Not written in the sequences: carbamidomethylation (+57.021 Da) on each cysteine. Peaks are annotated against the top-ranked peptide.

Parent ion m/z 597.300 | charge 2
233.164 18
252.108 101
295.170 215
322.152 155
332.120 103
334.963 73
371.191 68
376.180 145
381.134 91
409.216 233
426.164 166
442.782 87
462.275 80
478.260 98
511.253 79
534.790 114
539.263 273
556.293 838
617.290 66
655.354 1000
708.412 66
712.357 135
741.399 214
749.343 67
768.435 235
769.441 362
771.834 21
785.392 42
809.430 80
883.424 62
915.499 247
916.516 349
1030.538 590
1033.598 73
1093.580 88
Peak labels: y3 409.216, y4 556.293, y5 655.354, y6 768.435, y7 915.499, y8 1030.538, b3 426.164, b6 785.392, y4-NH3 539.263
Candidates: {"YDFLVFAYR": "99%"}
Chemical formula: C60H80N12O14; Theoretical neutral mass: 1192.5917 Da; Explained intensity: 55%; Backbone bonds with an ion: 6 of 8; Species: Mus musculus; Order not fixed by the main ion series: A7-R9

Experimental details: Organism: Mus musculus. Sample details: material: sperm from caudal epididymis; time: 8 weeks old; multiplexed genotypes: Tmem232 knockout and wild type. Protease used: trypsin. The instrument in this experiment was timsTOF Pro. Note that fragments of known charge are reported as if singly charged.